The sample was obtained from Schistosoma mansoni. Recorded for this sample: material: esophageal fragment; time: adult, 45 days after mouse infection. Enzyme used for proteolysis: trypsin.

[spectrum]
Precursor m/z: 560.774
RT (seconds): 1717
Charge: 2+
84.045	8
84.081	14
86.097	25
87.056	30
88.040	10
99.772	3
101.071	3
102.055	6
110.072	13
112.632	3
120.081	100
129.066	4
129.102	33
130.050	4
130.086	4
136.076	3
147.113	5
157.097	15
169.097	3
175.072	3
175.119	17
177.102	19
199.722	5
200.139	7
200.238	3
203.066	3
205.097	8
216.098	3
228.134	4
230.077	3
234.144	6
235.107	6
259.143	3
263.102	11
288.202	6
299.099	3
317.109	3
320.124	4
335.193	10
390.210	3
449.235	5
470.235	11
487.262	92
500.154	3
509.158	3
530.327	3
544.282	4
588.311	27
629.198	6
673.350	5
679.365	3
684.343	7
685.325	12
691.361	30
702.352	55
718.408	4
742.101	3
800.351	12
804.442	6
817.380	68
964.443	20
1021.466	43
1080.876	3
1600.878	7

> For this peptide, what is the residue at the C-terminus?
Arginine, symbol R.

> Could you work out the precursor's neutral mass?
Evaluating 2 × (m/z − 1.00728) gives 1119.533 Da.

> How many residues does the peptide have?
The peptide is 10 residues long.

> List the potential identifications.
VGFDNTPNTR, 0.99

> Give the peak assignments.
87.056 (imm(N)), 88.040 (imm(D)), 120.081 (imm(F)), 129.102 (a2), 157.097 (b2), 175.119 (y1), 177.102 (internal GF-CO), 205.097 (internal GF), 216.098 (internal NT), 230.077 (internal DN), 235.107 (internal FD-CO), 259.143 (y2-NH3), 263.102 (internal FD), 320.124 (internal GFD), 390.210 (y3), 470.235 (y4-NH3), 487.262 (y4), 588.311 (y5), 684.343 (y6-H2O), 685.325 (y6-NH3), 702.352 (y6), 800.351 (y7-NH3), 817.380 (y7), 964.443 (y8), 1021.466 (y9)

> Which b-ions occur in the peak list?
b2.

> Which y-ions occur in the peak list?
y1, y3, y4, y5, y6, y7, y8 and y9.

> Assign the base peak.
At m/z 120.081 the ion is imm(F), which denotes the immonium ion of phenylalanine.